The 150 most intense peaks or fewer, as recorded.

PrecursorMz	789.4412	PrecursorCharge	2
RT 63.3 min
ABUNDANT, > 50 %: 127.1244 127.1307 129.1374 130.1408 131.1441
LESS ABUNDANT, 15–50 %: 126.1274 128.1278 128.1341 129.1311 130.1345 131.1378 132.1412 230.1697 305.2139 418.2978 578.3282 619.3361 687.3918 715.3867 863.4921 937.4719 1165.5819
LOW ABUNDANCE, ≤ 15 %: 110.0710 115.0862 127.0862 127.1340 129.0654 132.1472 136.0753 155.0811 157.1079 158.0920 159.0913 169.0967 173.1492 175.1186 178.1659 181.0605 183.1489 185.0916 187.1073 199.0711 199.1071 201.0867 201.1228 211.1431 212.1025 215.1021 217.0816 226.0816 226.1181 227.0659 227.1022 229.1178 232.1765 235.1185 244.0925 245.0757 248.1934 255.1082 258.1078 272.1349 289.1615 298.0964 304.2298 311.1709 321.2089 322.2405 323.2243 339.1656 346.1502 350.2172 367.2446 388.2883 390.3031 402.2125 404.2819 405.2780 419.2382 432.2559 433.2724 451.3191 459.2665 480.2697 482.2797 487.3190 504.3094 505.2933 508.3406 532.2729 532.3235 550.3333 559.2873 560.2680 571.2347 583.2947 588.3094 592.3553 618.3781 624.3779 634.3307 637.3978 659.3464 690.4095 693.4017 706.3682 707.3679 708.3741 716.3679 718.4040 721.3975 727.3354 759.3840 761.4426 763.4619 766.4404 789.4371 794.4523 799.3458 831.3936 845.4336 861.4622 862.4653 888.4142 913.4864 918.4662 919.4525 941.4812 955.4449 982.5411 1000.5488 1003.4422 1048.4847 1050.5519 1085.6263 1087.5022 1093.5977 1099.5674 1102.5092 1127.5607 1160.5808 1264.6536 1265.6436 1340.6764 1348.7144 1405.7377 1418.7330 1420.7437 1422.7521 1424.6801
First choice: (+304.21)-LC(+57.02)HPEWK(+304.21)
Probability: 99%
PTMs: a TMTpro tag on the N-terminus, carbamidomethylation on C2 and a TMTpro tag on K7
Chemical formula: C60[13C]14H114N14[15N]4O17S
Precursor mass error: -0.2 ppm
Intensity explained: 67%
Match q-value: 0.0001
Protein's organism: Mus musculus
Order taken from the database: none
Fragment matches:
ion	m/z
immonium H	110.0710
tag reporter	126.1274
tag reporter	127.1244
tag reporter	127.1307
tag reporter	127.1340
tag reporter	128.1278
tag reporter	128.1341
tag reporter	129.1311
tag reporter	129.1374
tag reporter	130.1345
tag reporter	130.1408
tag reporter	131.1378
tag reporter	131.1441
tag reporter	132.1412
tag reporter	132.1472
immonium W	159.0913
tag ion	305.2139
a_1	390.3031
b_1	418.2978
y_1	451.3191
a_2	550.3333
b_2	578.3282
y_2	637.3978
a_3	687.3918
b_3	715.3867
y_3	766.4404
parent++	789.4371
y_4	863.4921
a_5	913.4864
b_5	941.4812
y_5-H2O	982.5411
y_5	1000.5488
a_6	1099.5674
b_6	1127.5607
y_6	1160.5808

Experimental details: Species of origin: Mus musculus. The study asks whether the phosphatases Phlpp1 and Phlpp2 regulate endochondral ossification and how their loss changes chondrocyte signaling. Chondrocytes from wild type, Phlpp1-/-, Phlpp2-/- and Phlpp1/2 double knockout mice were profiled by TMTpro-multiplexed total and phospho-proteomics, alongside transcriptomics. Recorded for this sample: material: chondrocytes; extract: total protein (unenriched); fraction: 12. Digestion enzyme: trypsin. Measurements were performed with Orbitrap Fusion Lumos as the instrument.